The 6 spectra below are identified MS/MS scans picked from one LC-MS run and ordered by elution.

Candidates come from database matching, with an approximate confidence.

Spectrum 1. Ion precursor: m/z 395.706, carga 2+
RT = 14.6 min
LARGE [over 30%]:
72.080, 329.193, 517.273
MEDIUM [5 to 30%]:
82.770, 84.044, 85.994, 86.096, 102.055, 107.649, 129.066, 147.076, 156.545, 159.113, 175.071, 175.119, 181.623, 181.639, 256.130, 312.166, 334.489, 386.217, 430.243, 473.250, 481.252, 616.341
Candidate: SSVSTPGR, 99%
Mods: none; Intensity explained: 71%; Observed mass: 789.397 Da; Cleavage: one end was not made by the enzyme; Order not fixed by the main ion series: P6-G7
Fragment annotation:
175.119 → y1
329.193 → y3
430.243 → y4
517.273 → y5
616.341 → y6
175.071 → b2
312.166 → y3-NH3
256.130 → b3-H2O
147.076 → a2
72.080 → immonium V

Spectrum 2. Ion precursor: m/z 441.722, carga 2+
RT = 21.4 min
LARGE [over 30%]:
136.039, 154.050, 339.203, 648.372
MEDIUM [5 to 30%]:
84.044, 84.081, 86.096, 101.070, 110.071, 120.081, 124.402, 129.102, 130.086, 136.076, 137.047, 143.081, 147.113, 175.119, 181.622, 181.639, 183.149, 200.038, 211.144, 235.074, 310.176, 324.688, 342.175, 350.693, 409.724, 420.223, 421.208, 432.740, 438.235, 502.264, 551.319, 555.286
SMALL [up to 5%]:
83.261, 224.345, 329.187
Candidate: SM[Oxidation]PIQYK, 99%
Mods: oxidation on M2; Intensity explained: 51%; Observed mass: 881.429 Da; Cleavage: one end was not made by the enzyme; Order not fixed by the main ion series: S1-M2
Fragment annotation:
147.113 → y1
310.176 → y2
438.235 → y3
551.319 → y4
648.372 → y5
324.688 → y5++
235.074 → b2
129.102 → y1-H2O
130.086 → y1-NH3
420.223 → y3-H2O
421.208 → y3-NH3
409.724 → p-CH4SO++
339.203 → int PIQ
502.264 → int PIQY
84.044 → immonium Q-NH3
84.081 → immonium K-NH3
86.096 → immonium L/I
101.070 → immonium Q
136.076 → immonium Y

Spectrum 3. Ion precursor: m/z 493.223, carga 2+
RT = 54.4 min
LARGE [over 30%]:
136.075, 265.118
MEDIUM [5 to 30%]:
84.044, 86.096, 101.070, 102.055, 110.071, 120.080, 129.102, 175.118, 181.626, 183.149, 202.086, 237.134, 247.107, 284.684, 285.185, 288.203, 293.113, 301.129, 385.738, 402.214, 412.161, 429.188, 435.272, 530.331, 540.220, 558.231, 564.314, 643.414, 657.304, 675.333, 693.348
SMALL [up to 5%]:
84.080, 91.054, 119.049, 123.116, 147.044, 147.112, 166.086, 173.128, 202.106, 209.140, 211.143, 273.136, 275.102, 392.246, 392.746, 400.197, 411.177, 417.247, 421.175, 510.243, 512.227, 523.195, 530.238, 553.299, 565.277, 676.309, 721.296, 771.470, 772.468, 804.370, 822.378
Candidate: YEQYHVF, 85%
Mods: none; Intensity explained: 54%; Observed mass: 984.431 Da; Cleavage: one end was not made by the enzyme; Order not fixed by the main ion series: none
Fragment annotation:
166.086 → y1
402.214 → y3
565.277 → y4
822.378 → y6
293.113 → b2
421.175 → b3
721.296 → b5
676.309 → y5-NH3
804.370 → y6-H2O
275.102 → b2-H2O
265.118 → a2
209.140 → int HV-CO
237.134 → int HV
273.136 → int YH-CO
301.129 → int YH
400.197 → int YHV
429.188 → int QYH
558.231 → int EQYH
84.044 → immonium E-H2O
101.070 → immonium Q
102.055 → immonium E
110.071 → immonium H
120.080 → immonium F
136.075 → immonium Y

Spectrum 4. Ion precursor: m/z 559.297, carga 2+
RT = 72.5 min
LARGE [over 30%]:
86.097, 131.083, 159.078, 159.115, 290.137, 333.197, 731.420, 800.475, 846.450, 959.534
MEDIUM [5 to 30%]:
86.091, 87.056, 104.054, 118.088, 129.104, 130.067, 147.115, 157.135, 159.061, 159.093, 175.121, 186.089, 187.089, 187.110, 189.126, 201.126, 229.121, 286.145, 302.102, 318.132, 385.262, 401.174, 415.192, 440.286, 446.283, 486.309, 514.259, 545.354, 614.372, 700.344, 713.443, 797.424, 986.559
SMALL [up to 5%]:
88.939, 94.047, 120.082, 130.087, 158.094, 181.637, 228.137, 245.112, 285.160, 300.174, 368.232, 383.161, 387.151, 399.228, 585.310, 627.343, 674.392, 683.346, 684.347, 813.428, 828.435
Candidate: SAIDGEVLWK, 99%
Mods: none; Intensity explained: 55%; Observed mass: 1116.579 Da; Cleavage: one end was not made by the enzyme; Order not fixed by the main ion series: S1-A2
Fragment annotation:
147.115 → y1
333.197 → y2
446.283 → y3
545.354 → y4
674.392 → y5
731.420 → y6
846.450 → y7
959.534 → y8
159.078 → b2
129.104 → y1-H2O
130.087 → y1-NH3
828.435 → y7-H2O
131.083 → a2
201.126 → int ID-CO
229.121 → int ID
286.145 → int IDG
300.174 → int LW
302.102 → int DGE
399.228 → int GEVL
401.174 → int DGEV
415.192 → int IDGE
86.097 → immonium L/I
159.093 → immonium W

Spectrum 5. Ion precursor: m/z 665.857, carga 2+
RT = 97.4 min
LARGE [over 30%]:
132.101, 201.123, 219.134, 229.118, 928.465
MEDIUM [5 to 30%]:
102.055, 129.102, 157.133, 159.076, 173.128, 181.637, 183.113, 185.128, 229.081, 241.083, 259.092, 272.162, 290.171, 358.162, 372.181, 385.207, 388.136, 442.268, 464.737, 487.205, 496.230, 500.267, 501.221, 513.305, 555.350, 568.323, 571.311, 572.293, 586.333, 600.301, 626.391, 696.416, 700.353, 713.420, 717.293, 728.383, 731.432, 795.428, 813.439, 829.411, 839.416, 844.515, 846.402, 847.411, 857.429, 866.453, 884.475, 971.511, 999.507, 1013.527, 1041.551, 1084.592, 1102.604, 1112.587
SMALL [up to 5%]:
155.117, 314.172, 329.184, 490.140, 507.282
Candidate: VEEELKEALASL, 99%
Mods: none; Intensity explained: 67%; Observed mass: 1329.699 Da; Cleavage: one end was not made by the enzyme; Order not fixed by the main ion series: V1-E2
Fragment annotation:
132.101 → y1
219.134 → y2
290.171 → y3
731.432 → y7
844.515 → y8
1102.604 → y10
229.118 → b2
358.162 → b3
487.205 → b4
728.383 → b6
857.429 → b7
928.465 → b8
464.737 → b8++
1041.551 → b9
1112.587 → b10
272.162 → y3-H2O
713.420 → y7-H2O
1084.592 → y10-H2O
839.416 → b7-H2O
201.123 → a2
157.133 → int AL-CO
159.076 → int AS
185.128 → int AL
241.083 → int EE-H2O
259.092 → int EE
314.172 → int EAL
329.184 → int KEA
385.207 → int EALA
388.136 → int EEE
442.268 → int LKEA
501.221 → int EEEL
102.055 → immonium E

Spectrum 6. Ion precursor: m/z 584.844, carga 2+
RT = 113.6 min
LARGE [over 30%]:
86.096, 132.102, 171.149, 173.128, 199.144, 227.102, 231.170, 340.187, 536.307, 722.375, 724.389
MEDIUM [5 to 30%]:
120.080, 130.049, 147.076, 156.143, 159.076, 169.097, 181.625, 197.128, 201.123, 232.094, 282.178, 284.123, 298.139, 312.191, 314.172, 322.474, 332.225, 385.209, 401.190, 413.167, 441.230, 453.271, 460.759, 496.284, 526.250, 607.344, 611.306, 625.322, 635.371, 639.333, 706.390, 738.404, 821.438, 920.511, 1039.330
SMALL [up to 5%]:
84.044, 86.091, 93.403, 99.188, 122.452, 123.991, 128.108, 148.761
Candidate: VVDAPEILTVL, 99%
Mods: none; Intensity explained: 62%; Protein match: 26S proteasome non-ATPase regulatory subunit 6 homolog (RPN7, Q93Y35); Location: 238-248; Organism: Arabidopsis thaliana; Observed mass: 1167.673 Da; Cleavage: one end was not made by the enzyme; Order not fixed by the main ion series: P5-E6, L8-T9
Fragment annotation:
132.102 → y1
231.170 → y2
199.144 → b2
314.172 → b3
385.209 → b4
611.306 → b6
724.389 → b7
920.511 → b9-H2O
171.149 → a2
169.097 → int AP
173.128 → int TV-CO
201.123 → int TV
227.102 → int PE
284.123 → int DAP
298.139 → int APE
340.187 → int PEI
413.167 → int DAPE
453.271 → int PEIL
84.044 → immonium E-H2O
86.096 → immonium L/I

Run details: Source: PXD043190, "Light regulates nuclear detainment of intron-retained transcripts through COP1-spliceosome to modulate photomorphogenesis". The sample was sourced from Arabidopsis thaliana. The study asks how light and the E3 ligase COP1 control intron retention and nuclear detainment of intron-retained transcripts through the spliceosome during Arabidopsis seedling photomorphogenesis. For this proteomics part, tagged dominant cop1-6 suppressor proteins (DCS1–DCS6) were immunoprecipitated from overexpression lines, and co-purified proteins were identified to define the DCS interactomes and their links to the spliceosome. Digestion protease: trypsin. Fragmentation was carried out by HCD, with Orbitrap Fusion as the instrument.